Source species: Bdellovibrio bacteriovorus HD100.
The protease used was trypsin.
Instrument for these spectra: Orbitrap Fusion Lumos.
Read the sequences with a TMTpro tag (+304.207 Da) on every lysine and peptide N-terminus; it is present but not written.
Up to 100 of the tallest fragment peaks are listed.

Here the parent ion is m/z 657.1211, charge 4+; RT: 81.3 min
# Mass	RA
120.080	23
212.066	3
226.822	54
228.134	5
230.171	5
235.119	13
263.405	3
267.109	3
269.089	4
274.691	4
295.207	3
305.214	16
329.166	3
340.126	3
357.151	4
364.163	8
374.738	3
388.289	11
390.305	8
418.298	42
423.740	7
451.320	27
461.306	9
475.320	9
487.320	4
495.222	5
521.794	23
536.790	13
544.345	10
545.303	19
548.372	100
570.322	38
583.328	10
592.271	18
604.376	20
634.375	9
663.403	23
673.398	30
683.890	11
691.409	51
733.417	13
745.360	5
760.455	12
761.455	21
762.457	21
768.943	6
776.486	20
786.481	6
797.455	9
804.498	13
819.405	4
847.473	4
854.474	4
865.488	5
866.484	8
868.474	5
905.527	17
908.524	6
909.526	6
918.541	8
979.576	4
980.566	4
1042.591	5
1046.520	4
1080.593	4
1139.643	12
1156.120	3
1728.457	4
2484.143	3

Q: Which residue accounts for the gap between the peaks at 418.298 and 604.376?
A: Delta = 186.078; match: tryptophan (W) (residue mass 186.079).

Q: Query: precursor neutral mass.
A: 2624.455 Da; that is (m/z − 1.00728) times 4.

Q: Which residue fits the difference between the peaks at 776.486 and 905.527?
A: A difference of 129.041 is observed; it matches glutamate (E), residue mass 129.043.

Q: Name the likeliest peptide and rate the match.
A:
1) IWSLNNGAVLNPHEIDPK (0.99)

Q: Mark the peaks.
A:
  228.134 internal LN
  235.119 internal PH
  267.109 internal HE
  274.691 y2^2+
  305.214 intact tag
  357.151 internal NNGA
  364.163 internal PHE
  390.305 a1
  418.298 b1
  451.320 y1
  495.222 internal HEID
  521.794 y6^2+
  548.372 y2
  570.322 y7^2+
  592.271 internal PHEID
  604.376 b2
  663.403 y3
  673.398 b3-18
  683.890 y9^2+
  691.409 b3
  733.417 y10^2+
  768.943 y11^2+
  776.486 y4
  786.481 b4-18
  797.455 y12^2+
  804.498 b4
  854.474 y13^2+
  905.527 y5
  918.541 b5
  1042.591 y6
  1139.643 y7

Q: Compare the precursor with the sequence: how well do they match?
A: The calculated m/z is 657.1216, so the error is -0.7 ppm.

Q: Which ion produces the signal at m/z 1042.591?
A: The peak at m/z 1042.591 comes from y6, that is, the last 6 residues (HEIDPK), charge 1+.